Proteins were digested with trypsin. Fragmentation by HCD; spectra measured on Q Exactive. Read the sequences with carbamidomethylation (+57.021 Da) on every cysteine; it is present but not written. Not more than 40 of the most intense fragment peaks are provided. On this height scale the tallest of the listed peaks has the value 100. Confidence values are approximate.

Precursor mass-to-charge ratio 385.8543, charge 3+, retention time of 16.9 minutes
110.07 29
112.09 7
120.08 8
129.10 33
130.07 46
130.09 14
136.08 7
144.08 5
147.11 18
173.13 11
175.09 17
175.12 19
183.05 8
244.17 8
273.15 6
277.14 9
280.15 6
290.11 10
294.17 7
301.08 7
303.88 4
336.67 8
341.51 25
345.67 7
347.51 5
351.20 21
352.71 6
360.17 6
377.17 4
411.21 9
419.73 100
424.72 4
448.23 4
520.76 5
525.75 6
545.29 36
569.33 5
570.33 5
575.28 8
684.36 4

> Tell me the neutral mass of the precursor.
1154.541 Da. Working: subtract the proton mass 1.00728 from the m/z, then multiply by 3.

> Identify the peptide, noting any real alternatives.
DW[Oxidation]HRPCLR, probability 0.90

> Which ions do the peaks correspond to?
y1 (175.12), y3 (448.23), y4 (545.29), y4++ (273.15), y5++ (351.20), y6++ (419.73), y6+++ (280.15), y7++ (520.76), y7+++ (347.51), y5-NH3 (684.36), y6-NH3++ (411.21), a2 (290.11), int HR (294.17), Imm-H (110.07), Imm-R-NH3 (112.09)